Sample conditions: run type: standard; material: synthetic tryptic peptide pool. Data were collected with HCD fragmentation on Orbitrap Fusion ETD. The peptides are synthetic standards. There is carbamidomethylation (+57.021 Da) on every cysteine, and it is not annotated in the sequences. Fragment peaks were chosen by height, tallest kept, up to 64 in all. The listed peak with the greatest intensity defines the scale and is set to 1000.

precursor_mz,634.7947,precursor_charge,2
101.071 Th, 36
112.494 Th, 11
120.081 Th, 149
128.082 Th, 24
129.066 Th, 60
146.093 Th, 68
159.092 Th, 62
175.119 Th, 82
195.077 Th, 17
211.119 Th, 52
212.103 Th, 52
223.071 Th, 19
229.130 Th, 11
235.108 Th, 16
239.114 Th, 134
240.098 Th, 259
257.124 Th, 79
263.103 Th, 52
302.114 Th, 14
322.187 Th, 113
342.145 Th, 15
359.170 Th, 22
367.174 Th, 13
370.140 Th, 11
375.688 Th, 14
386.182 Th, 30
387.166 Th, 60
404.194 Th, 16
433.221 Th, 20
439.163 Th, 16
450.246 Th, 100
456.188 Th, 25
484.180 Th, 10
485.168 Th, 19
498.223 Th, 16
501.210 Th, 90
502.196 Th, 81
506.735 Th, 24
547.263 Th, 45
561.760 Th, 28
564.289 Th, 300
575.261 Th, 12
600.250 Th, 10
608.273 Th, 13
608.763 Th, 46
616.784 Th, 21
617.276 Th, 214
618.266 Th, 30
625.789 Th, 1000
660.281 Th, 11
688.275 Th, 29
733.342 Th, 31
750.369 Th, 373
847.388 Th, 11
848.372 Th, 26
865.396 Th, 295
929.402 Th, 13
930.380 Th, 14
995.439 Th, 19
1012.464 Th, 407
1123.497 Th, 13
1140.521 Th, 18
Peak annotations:
| m/z | ion |
|---|---|
| 175.119 | y1 |
| 322.187 | y2 |
| 450.246 | y3 |
| 564.289 | y4 |
| 750.369 | y5 |
| 375.688 | y5^2 |
| 865.396 | y6 |
| 1012.464 | y7 |
| 506.735 | y7^2 |
| 1140.521 | y8 |
| 257.124 | b2 |
| 404.194 | b3 |
| 433.221 | y3-NH3 |
| 547.263 | y4-NH3 |
| 733.342 | y5-NH3 |
| 367.174 | y5-NH3^2 |
| 847.388 | y6-H2O |
| 848.372 | y6-NH3 |
| 995.439 | y7-NH3 |
| 498.223 | y7-NH3^2 |
| 1123.497 | y8-NH3 |
| 561.760 | y8-H2O^2 |
| 239.114 | b2-H2O |
| 240.098 | b2-NH3 |
| 386.182 | b3-H2O |
| 387.166 | b3-NH3 |
| 501.210 | b4-H2O |
| 502.196 | b4-NH3 |
| 688.275 | b5-NH3 |
| 930.380 | b7-NH3 |
| 101.071 | a1 |
| 229.130 | a2 |
| 625.789 | precursor-H2O^2 |
| 235.108 | int FD-CO |
| 263.103 | int FD |
| 302.114 | int DW |
| 120.081 | imm F |
| 159.092 | imm W |
Plausible peptides:
1) QQFDWNQFR, probability 99%
Calculated monoisotopic mass: 1267.5734 Da
Error: +1.1 ppm
Intensity explained: 84%
Bonds covered: 8 of 8
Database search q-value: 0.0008
Measured neutral mass: 1267.575 Da
Stretches of unproven order: none